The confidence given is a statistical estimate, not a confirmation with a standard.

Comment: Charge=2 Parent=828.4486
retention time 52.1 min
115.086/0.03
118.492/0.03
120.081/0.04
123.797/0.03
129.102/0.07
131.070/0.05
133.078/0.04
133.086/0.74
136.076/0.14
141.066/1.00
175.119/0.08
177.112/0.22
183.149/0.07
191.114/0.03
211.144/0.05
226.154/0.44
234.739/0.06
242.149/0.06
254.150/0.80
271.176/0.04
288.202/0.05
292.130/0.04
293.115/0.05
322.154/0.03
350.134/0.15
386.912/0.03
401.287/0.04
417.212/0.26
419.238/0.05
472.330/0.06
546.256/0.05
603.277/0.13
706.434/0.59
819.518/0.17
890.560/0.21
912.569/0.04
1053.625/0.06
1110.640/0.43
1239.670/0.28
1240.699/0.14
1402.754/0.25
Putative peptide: [+43.0058]-PIYEGYALPHAILR
Estimated confidence: 99%
Alternative assignments: n/a
Modifications: carbamylation on the N-terminus; Chemical formula: C78H118N20O20; Precursor mass error: -0.3 ppm; Bond coverage: 11 of 13
Peak identities:
136.08 → immonium Y
141.07 → b1
175.12 → y1
183.15 → internal LP-28
211.14 → internal LP
226.15 → a2
254.15 → b2
271.18 → y2-17
288.20 → y2
292.13 → internal GYA
293.12 → internal YE
350.13 → internal YEG
401.29 → y3
417.21 → b3
419.24 → internal ALPH
546.26 → b4
603.28 → b5
706.43 → y6
819.52 → y7
890.56 → y8
1053.63 → y9
1110.64 → y10
1402.75 → y12

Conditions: The sample analysed here came from Homo sapiens. Experimental condition: material: lung tissue; clinical group: lung squamous cell carcinoma tumor; method: label-free LC-MS/MS, Q Exactive, basic reversed-phase fractionation; fraction: bRPLC fraction 09. Ions fragmented via HCD.